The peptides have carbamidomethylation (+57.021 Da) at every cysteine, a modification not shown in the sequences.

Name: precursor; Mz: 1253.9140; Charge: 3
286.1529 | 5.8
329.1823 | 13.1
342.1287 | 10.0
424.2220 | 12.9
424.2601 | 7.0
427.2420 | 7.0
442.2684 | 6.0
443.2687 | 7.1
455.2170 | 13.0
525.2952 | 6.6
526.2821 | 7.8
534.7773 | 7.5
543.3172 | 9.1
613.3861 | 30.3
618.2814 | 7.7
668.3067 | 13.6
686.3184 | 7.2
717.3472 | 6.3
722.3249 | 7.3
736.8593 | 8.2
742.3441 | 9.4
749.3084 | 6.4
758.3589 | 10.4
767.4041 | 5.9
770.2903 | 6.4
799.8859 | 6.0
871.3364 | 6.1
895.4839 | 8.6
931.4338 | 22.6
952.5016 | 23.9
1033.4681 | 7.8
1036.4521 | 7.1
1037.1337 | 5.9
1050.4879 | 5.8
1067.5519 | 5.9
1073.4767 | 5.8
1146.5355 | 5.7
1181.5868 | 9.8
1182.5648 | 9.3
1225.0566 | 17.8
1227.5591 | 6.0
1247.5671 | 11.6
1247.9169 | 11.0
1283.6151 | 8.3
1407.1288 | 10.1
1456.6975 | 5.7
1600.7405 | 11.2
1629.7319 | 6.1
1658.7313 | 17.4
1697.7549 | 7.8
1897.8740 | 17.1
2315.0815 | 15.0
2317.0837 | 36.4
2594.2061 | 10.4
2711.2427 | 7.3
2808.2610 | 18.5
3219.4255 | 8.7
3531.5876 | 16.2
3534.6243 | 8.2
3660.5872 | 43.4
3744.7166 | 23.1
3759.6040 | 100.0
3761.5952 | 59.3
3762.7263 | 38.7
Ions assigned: y3 +NYK 424.22 | y6 +TEL 767.40 | y7 +K 895.48 | y8 +G 952.50 | y13 1600.74 | y19 2317.08 | b3 +QVT 329.18 | b4 +L 442.27 | b5 +T 543.32 | b9 1050.49 | b16 1897.87 | b23 2808.26 | b4-H2O 424.26 | b5-H2O 525.30 | b5-NH3 526.28 | b6-NH3 686.32 | b8-H2O 931.43 | b9-NH3 1033.47 | parent-H2O+++ 1247.92 | int PED 342.13 | int PEDI 455.22 | int PEDIY 618.28 | int PEDIYV 717.35
Top candidate: QVTLTCM(+15.99)VTDFMPEDIYVEW(+3.99)TNNGKTELNYK [0.35]
Measured neutral mass: 3758.720 Da

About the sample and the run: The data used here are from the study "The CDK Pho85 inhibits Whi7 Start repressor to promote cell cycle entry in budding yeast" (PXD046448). The sample comes from Saccharomyces cerevisiae. Experimental condition: genotype: wild type. Peptides were produced with trypsin as the protease.